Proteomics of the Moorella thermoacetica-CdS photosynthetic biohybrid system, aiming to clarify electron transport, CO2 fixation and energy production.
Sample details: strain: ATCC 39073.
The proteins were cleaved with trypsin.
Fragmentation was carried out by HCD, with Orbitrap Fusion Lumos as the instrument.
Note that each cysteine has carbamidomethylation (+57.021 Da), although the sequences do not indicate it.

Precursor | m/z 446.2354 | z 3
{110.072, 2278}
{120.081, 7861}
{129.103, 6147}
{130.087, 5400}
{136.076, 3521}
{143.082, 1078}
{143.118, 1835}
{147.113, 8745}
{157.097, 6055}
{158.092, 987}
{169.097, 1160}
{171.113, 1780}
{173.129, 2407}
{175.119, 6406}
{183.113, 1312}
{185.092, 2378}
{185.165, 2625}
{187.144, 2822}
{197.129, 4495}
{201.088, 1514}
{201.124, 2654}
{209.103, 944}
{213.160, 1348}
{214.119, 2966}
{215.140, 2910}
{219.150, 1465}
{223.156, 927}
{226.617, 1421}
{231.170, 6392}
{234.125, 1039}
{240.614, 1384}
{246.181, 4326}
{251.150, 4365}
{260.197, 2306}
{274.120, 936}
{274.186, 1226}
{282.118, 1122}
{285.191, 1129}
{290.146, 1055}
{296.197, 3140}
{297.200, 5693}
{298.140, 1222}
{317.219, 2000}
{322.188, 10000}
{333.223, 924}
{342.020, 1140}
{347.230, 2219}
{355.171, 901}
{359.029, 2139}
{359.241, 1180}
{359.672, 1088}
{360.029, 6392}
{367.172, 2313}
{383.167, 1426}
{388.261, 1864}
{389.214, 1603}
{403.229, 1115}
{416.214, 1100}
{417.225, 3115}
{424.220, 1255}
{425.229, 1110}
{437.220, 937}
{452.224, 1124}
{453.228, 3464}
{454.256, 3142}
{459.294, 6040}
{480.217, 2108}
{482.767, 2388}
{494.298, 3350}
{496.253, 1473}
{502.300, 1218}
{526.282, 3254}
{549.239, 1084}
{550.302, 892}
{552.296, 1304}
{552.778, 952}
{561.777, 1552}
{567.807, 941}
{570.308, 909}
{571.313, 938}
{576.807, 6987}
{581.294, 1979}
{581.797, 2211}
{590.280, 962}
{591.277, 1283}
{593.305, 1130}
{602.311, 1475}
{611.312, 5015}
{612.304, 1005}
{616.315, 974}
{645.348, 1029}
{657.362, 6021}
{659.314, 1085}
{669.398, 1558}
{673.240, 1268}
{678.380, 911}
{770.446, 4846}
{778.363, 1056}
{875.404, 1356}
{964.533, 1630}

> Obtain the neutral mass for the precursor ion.
Evaluating 3 × (m/z − 1.00728) gives 1335.684 Da.

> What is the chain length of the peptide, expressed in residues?
Residues: 12.

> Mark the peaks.
110.072 -> H immonium, 120.081 -> F immonium, 129.103 -> y1-H2O, 130.087 -> y1-NH3, 136.076 -> Y immonium, 147.113 -> y1, 157.097 -> a2, 185.092 -> b2, 260.197 -> y2, 282.118 -> internal SGH, 347.230 -> y3, 383.167 -> internal TSGH, 417.225 -> y11 3+, 454.256 -> y7 2+, 482.767 -> y8 2+, 494.298 -> y4, 526.282 -> y9 2+, 549.239 -> b6-H2O, 567.807 -> y10-H2O 2+, 576.807 -> y10 2+, 593.305 -> internal PTSGHL, 657.362 -> y5, 770.446 -> y6, 964.533 -> y8

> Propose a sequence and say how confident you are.
SPTSGHLYFSLK (prob. 0.99)